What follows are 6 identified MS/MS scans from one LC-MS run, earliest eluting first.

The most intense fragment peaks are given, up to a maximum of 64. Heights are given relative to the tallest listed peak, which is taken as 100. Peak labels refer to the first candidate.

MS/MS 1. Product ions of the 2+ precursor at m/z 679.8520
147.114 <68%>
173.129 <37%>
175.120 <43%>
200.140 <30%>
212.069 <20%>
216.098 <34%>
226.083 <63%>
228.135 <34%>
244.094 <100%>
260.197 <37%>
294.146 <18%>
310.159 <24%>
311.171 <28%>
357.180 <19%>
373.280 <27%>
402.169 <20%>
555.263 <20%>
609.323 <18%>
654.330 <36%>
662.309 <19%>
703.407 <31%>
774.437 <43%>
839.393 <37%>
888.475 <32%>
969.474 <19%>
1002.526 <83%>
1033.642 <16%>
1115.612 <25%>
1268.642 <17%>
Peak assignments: 147.114 y1, 260.197 y2, 373.280 y3, 703.407 y6, 774.437 y7, 888.475 y8, 1002.526 y9, 1115.612 y10, 244.094 b2, 357.180 b3, 226.083 b2-H2O, 216.098 a2, 200.140 int(NI-CO), 228.135 int(NI)
Interpretation: ENINNATNDIIK, 99%
Bonds covered: 8 of 11
Order not fixed by the main ion series: E1-N2, T7-D9

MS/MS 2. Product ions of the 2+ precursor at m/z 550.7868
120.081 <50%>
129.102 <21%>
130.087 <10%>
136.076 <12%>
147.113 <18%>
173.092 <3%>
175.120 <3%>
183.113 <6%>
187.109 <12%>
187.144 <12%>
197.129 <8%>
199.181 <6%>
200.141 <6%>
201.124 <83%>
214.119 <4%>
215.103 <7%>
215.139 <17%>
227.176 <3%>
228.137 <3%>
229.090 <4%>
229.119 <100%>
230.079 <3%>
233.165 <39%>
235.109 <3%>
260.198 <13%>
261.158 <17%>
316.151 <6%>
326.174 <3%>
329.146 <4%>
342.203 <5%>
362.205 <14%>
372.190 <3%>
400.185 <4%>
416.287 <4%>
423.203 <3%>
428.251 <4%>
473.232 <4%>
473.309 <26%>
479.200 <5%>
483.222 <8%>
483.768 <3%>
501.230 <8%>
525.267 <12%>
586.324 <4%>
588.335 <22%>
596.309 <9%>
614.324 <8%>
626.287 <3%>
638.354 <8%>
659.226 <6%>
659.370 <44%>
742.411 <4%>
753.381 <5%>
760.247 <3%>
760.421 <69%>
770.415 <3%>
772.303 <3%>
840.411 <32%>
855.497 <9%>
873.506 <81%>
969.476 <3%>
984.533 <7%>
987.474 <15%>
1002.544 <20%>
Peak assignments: 147.113 y1, 362.205 y3, 525.267 y4, 638.354 y5, 753.381 y6, 987.474 y8, 261.158 b2, 840.411 b7, 129.102 y1-H2O, 130.087 y1-NH3, 969.476 y8-H2O, 233.165 a2, 316.151 int(SDI), 120.081 immonium F, 136.076 immonium Y
Interpretation: IFSDIYTNK, 99%
Bonds covered: 8 of 8
Order not fixed by the main ion series: none

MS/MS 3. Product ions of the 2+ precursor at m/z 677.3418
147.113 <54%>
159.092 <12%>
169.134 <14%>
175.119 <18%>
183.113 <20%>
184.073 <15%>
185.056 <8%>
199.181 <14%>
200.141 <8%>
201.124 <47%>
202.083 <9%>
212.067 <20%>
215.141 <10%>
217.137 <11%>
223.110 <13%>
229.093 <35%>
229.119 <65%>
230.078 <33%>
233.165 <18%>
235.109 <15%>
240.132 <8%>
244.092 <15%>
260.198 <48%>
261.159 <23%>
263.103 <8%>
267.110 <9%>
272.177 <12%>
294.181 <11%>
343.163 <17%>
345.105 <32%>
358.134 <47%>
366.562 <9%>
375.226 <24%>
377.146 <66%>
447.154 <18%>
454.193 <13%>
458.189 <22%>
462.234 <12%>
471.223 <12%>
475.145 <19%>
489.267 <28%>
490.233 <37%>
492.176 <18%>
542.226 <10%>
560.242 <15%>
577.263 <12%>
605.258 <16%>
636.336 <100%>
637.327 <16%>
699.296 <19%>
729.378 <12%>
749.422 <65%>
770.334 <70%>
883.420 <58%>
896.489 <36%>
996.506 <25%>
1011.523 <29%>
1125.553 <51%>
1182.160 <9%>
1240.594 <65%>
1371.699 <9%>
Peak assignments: 147.113 y1, 260.198 y2, 375.226 y3, 489.267 y4, 636.336 y5, 749.422 y6, 896.489 y7, 1011.523 y8, 1125.553 y9, 1240.594 y10, 229.119 b2, 343.163 b3, 458.189 b4, 605.258 b5, 201.124 a2, 577.263 a5, 202.083 int(DN-CO), 230.078 int(DN), 233.165 int(FI-CO), 235.109 int(DF-CO), 261.159 int(FI), 263.103 int(DF), 345.105 int(DND), 377.146 int(NDF), 490.233 int(NDFI), 492.176 int(DNDF)
Interpretation: IDNDFIFNDIK, 99%
Bonds covered: 10 of 10
Order not fixed by the main ion series: none

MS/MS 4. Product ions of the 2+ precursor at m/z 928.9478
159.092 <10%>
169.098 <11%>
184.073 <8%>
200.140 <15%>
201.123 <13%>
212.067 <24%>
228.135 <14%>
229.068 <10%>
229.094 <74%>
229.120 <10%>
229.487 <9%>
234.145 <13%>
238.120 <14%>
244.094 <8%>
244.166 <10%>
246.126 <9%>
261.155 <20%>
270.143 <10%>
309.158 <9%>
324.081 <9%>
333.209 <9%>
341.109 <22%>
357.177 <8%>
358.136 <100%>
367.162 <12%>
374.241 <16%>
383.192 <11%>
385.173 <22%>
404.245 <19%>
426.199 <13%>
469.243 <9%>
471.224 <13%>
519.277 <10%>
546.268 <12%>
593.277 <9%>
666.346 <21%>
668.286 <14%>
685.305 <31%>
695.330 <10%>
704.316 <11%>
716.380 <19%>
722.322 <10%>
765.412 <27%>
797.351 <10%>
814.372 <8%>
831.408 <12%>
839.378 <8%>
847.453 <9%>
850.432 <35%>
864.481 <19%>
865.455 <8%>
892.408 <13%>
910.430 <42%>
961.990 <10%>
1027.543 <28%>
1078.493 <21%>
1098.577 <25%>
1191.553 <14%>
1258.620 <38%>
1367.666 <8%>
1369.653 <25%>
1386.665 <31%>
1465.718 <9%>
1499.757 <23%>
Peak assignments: 234.145 y2, 333.209 y3, 404.245 y4, 519.277 y5, 666.346 y6, 765.412 y7, 864.481 y8, 1027.543 y9, 1098.577 y10, 1258.620 y11, 1386.665 y12, 1499.757 y13, 229.094 b2, 358.136 b3, 471.224 b4, 1191.553 b10, 847.453 y8-NH3, 1369.653 y12-NH3, 212.067 b2-NH3, 341.109 b3-NH3, 244.094 int(NE), 357.177 int(NEI)
Interpretation: NNEIQC(cam)AYVVFDAVSK, 99%
Bonds covered: 13 of 15
Order not fixed by the main ion series: S15-K16

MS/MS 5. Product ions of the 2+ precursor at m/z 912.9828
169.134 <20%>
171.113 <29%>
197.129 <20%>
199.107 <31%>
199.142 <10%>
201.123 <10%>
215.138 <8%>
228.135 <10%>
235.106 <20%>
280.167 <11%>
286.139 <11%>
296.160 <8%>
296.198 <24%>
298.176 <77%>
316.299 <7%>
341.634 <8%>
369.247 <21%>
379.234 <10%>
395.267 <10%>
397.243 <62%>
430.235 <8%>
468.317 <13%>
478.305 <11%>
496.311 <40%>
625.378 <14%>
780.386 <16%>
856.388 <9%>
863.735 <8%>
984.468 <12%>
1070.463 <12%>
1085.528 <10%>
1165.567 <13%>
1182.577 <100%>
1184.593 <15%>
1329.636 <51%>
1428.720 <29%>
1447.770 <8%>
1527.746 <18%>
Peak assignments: 780.386 y6, 984.468 y8, 1085.528 y9, 1182.577 y10, 1329.636 y11, 1428.720 y12, 199.107 b2, 298.176 b3, 397.243 b4, 496.311 b5, 1165.567 y10-NH3, 280.167 b3-H2O, 379.234 b4-H2O, 478.305 b5-H2O, 625.378 b6-H2O, 171.113 a2, 369.247 a4, 468.317 a5, 169.134 int(PV-CO), 197.129 int(PV), 199.142 int(VV), 296.198 int(PVV), 395.267 int(PVVV)
Interpretation: TPVVVFPTGFYNNEIK, 99%
Bonds covered: 8 of 15
Order not fixed by the main ion series: T1-P2, G9-F10, Y11-K16

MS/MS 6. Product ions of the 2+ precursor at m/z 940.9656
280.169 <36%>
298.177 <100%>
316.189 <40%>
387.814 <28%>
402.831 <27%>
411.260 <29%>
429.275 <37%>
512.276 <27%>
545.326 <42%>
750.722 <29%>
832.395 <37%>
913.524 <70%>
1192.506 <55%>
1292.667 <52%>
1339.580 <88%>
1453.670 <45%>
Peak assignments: 832.395 y7, 1192.506 y10, 1339.580 y11, 316.189 b3, 429.275 b4, 298.177 b3-H2O, 411.260 b4-H2O
Interpretation: ITTLIFMNDGWDNNVK, 90%
Bonds covered: 5 of 15
Order not fixed by the main ion series: I1-T3, M7-D9, G10-K16

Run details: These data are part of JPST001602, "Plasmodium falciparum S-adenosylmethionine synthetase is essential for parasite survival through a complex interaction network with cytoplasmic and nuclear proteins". Recorded for this sample: organism: Plasmodium falciparum; strain: NF54; extract: streptavidin pull-down of biotinylated proteins; method: nanoLC-MS/MS Orbitrap Exploris 480 DDA positive mode. Proteolysis was carried out with trypsin. Precursors were fragmented using HCD.